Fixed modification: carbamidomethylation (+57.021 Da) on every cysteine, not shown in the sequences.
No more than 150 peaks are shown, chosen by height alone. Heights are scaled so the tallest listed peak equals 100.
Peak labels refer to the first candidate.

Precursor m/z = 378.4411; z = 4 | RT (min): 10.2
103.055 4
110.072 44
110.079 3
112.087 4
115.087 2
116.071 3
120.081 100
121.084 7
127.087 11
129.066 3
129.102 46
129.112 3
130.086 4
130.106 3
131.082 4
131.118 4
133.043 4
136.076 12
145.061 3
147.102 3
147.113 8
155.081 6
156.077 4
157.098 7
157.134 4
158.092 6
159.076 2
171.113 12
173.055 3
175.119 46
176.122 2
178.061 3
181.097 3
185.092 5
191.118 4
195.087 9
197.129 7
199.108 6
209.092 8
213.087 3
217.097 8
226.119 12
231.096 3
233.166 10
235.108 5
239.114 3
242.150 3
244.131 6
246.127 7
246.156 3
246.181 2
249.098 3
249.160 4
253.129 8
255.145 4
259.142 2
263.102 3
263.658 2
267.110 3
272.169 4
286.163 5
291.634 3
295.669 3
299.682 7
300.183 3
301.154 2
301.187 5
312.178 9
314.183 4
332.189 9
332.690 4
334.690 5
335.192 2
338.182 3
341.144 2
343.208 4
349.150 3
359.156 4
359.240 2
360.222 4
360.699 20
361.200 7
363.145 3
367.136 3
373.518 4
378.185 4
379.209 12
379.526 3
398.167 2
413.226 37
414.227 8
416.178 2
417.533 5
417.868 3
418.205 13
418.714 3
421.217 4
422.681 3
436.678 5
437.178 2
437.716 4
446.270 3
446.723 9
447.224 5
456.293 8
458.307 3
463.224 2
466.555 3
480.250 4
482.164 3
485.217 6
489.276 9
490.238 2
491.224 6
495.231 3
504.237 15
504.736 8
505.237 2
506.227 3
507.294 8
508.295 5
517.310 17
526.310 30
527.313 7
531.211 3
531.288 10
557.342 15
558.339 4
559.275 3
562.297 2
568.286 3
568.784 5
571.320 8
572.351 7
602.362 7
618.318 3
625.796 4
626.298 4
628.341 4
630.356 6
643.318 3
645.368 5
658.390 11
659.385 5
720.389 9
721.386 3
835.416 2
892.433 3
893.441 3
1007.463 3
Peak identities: {"110.07": "imm. H", "112.09": "imm. R-NH3", "120.08": "imm. F", "121.08": "imm. F 13C", "129.11": "imm. R", "145.06": "int(DG-CO)", "158.09": "y1-NH3", "173.06": "int(DG)", "175.12": "y1", "176.12": "y1 13C", "195.09": "int(GH)", "233.17": "a2", "235.11": "int(FD-CO)", "239.11": "int(TH)", "244.13": "b4-NH3++", "255.15": "y4-NH3++", "263.10": "int(FD)", "263.66": "y4++", "301.15": "b5-H2O++", "312.18": "y2", "332.19": "y5++", "332.69": "y5++ 13C", "359.16": "int(DKD)", "360.70": "y6++", "361.20": "y6++ 13C", "367.14": "int(GN[Deamidated]GH)", "413.23": "y3", "414.23": "y3 13C", "416.18": "b8-NH3++", "417.53": "y11+++", "417.87": "y11+++ 13C", "437.72": "y8-H2O++", "446.72": "y8++", "447.22": "y8++ 13C", "466.56": "y12+++", "495.23": "y9-H2O++", "504.24": "y9++", "504.74": "y9++ 13C", "505.24": "y9++ 13C2", "506.23": "int(FDKD)", "526.31": "y4", "527.31": "y4 13C", "559.28": "y10-H2O++", "568.29": "y10++", "625.80": "y11++", "626.30": "y11++ 13C", "720.39": "y6", "835.42": "y7", "892.43": "y8", "893.44": "y8 13C", "1007.46": "y9"}
Call: LFDKDGN[Deamidated]GHITHR
Confidence in the match: very high
PTMs: deamidation on N7; Elemental formula: C65H99N21O21; Calculated mass: 1509.7324 Da; Organism: Chlamydomonas reinhardtii

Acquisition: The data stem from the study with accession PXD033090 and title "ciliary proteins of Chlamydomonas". Sample species: Chlamydomonas reinhardtii. Cilia isolated by pH shock deciliation and sucrose gradient; RIPA lysis, acetone precipitation, reduction/alkylation, trypsin digestion in SDC; nano-LC C18 (EASY-nLC1200) on Q Exactive HF-X, DDA top 20 HCD; label-free quantification. Sample conditions: strain: 21gr (CC-1690, mt+); genotype: wild type; material: cilia. enzyme=trypsin. The technique used to fragment the peptides was HCD.